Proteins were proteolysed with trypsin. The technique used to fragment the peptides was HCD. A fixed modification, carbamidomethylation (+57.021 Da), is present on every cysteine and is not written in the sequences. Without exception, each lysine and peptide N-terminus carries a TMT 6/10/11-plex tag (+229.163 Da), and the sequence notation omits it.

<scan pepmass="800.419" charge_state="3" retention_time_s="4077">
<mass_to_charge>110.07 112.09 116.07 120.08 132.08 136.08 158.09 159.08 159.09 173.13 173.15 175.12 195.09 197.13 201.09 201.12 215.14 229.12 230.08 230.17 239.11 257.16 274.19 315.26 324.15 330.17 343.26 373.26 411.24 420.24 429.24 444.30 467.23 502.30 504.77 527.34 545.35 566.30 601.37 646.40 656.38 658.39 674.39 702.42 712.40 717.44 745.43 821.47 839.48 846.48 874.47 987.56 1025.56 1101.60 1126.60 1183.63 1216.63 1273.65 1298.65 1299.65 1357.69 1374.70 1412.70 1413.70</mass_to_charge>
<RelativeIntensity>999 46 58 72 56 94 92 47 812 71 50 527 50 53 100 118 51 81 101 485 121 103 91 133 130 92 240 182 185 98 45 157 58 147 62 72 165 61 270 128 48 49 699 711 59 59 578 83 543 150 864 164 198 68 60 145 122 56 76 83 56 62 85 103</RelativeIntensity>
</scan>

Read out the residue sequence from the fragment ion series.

Precursor (3+) at m/z 800.419: neutral mass 2398.235 Da.

y ions in order from the C-terminus, measured from water plus a proton (19.018):
y1 175.12: +156.10 = R
y2 274.19: +99.07 = V
y3 373.26: +99.07 = V
y4 502.30: +129.04 = E
y5 601.37: +99.07 = V
y6 702.42: +101.05 = T
y7 839.48: +137.06 = H
y8 1025.56: +186.08 = W
y9 1126.60: +101.04 = T
y10 1183.63: +57.03 = G
y11 1298.65: +115.02 = D
y12 1412.70: +114.05 = N
Last y -> MH+ (whole peptide): 986.54 = an unassigned stretch

Stepping through the b ions from the N-terminus, beginning from a proton (1.007):
b1 343.26: +342.25 = L/I with the terminal +229.16
b2 444.30: +101.04 = T
b3 545.35: +101.05 = T
b4 674.39: +129.04 = E
b5 745.43: +71.04 = A
b6 874.47: +129.04 = E
b7 987.56: +113.09 = L/I
b8 1101.60: +114.04 = N
b9 1216.63: +115.03 = D
b10 1273.65: +57.02 = G
b11 1374.70: +101.05 = T

It matches ITTEAELNDGTWHTVEVVR, which is 2398.233 Da by calculation. The ladders do not distinguish L from I.

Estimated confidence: almost certain, 99%
Identified fragments:
110.07 → H immonium
112.09 → R-NH3 immonium
158.09 → y1-NH3
159.08 → int(GT)
159.09 → W immonium
173.13 → int(TV-CO)
175.12 → y1
201.09 → int(EA)
201.12 → int(TV)
229.12 → int(VE)
230.08 → int(ND)
230.17 → cleaved tag
239.11 → int(HT)
257.16 → y2-NH3
274.19 → y2
315.26 → a1
324.15 → int(WH)
330.17 → int(TVE)
343.26 → b1
373.26 → y3
411.24 → y7-H2O++
420.24 → y7++
429.24 → int(TVEV)
444.30 → b2
467.23 → int(HTVE)
502.30 → y4
504.77 → y8-NH3++
527.34 → b3-H2O
545.35 → b3
601.37 → y5
646.40 → a4
656.38 → b4-H2O
674.39 → b4
702.42 → y6
717.44 → a5
745.43 → b5
821.47 → y7-H2O
839.48 → y7
846.48 → a6
874.47 → b6
987.56 → b7
1025.56 → y8
1101.60 → b8
1126.60 → y9
1183.63 → y10
1216.63 → b9
1273.65 → b10
1298.65 → y11
1299.65 → y11 isotope
1374.70 → b11
1412.70 → y12
1413.70 → y12 isotope